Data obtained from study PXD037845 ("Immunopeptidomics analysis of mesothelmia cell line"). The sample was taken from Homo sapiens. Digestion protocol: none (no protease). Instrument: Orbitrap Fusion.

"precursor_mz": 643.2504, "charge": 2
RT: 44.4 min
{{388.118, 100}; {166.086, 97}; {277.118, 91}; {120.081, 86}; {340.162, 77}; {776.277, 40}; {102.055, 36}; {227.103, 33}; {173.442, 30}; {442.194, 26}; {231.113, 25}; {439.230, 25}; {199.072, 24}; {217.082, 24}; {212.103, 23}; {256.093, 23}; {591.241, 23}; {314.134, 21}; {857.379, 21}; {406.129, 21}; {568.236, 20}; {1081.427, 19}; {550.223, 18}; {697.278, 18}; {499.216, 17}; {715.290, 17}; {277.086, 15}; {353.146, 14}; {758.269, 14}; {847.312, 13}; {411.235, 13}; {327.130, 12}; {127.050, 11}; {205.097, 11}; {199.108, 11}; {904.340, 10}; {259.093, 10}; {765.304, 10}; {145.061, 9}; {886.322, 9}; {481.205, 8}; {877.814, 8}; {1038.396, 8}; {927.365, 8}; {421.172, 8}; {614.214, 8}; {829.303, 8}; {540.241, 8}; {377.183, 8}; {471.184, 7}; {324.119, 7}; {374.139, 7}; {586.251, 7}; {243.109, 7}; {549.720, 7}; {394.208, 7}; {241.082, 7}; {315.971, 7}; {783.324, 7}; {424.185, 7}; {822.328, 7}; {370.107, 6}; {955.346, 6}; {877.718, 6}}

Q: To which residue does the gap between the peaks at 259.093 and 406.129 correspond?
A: Delta = 147.036; match: methionine (M) with oxidation (residue mass 147.035).

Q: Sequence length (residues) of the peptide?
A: Number of residues: 12.

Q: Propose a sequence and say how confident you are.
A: EEM(+15.99)PESGAGSEF
Assignment confidence: 0.99
Close rivals: none found

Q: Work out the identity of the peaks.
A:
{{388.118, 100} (b3-H2O); {166.086, 97} (y1); {277.118, 91} (y2-H2O); {120.081, 86} (immonium F); {340.162, 77} (unassigned); {776.277, 40} (b7); {102.055, 36} (a1); {227.103, 33} (int PE); {173.442, 30} (unassigned); {442.194, 26} (int PESGA); {231.113, 25} (unassigned); {439.230, 25} (unassigned); {199.072, 24} (int ES-H2O); {217.082, 24} (int ES); {212.103, 23} (unassigned); {256.093, 23} (unassigned); {591.241, 23} (unassigned); {314.134, 21} (int PES); {857.379, 21} (unassigned); {406.129, 21} (b3); {568.236, 20} (unassigned); {1081.427, 19} (unassigned); {550.223, 18} (unassigned); {697.278, 18} (unassigned); {499.216, 17} (int PESGAG); {715.290, 17} (unassigned); {277.086, 15} (int EM(+15.99)); {353.146, 14} (unassigned); {758.269, 14} (b7-H2O); {847.312, 13} (b8); {411.235, 13} (unassigned); {327.130, 12} (unassigned); {127.050, 11} (int SG-H2O); {205.097, 11} (unassigned); {199.108, 11} (int PE-CO); {904.340, 10} (b9); {259.093, 10} (b2); {765.304, 10} (y8-H2O); {145.061, 9} (int SG); {886.322, 9} (b9-H2O); {481.205, 8} (unassigned); {877.814, 8} (unassigned); {1038.396, 8} (unassigned); {927.365, 8} (b10-CH4SO); {421.172, 8} (y4-H2O); {614.214, 8} (b5-H2O); {829.303, 8} (b8-H2O); {540.241, 8} (unassigned); {377.183, 8} (unassigned); {471.184, 7} (unassigned); {324.119, 7} (unassigned); {374.139, 7} (int EM(+15.99)P); {586.251, 7} (unassigned); {243.109, 7} (unassigned); {549.720, 7} (unassigned); {394.208, 7} (unassigned); {241.082, 7} (b2-H2O); {315.971, 7} (unassigned); {783.324, 7} (unassigned); {424.185, 7} (unassigned); {822.328, 7} (unassigned); {370.107, 6} (unassigned); {955.346, 6} (unassigned); {877.718, 6} (unassigned)}

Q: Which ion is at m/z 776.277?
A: m/z 776.277, ion b7, the first 7 residues (EEMPESG), charge 1+.

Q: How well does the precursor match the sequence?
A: Using the theoretical m/z of 643.2481, one obtains an error of +3.6 ppm.

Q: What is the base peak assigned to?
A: At m/z 388.118 the ion is b3-H2O, which denotes the first 3 residues (EEM), charge 1+ after loss of water.

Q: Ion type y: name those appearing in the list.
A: y1.